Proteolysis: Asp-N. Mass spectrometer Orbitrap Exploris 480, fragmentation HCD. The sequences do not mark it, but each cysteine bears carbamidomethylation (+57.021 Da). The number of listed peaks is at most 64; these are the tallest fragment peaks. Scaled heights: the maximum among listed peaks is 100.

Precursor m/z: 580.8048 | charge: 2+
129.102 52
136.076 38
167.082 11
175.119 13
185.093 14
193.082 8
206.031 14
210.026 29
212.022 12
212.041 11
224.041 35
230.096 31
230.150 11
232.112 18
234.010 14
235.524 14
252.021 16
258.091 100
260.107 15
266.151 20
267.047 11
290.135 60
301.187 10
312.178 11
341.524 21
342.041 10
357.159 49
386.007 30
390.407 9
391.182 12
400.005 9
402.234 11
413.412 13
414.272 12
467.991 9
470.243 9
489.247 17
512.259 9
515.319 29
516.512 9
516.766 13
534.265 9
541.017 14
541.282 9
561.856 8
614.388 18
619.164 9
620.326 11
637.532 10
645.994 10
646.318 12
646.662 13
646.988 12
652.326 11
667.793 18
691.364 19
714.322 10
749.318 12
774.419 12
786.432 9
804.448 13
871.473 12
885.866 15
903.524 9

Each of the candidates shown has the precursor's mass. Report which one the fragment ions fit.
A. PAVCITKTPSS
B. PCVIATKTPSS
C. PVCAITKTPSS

Best fit: B

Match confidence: 0.99
Fragment matches:
- 193.082: y2
- 230.096: a2
- 258.091: b2
- 290.135: y3
- 301.187: internal-ATK
- 357.159: b3
- 391.182: y4
- 402.234: internal-ATKT
- 414.272: internal-IATK
- 470.243: b4
- 541.282: b5
- 620.326: y6
- 691.364: y7
- 786.432: y8-H2O
- 804.448: y8
- 871.473: b8
- 903.524: y9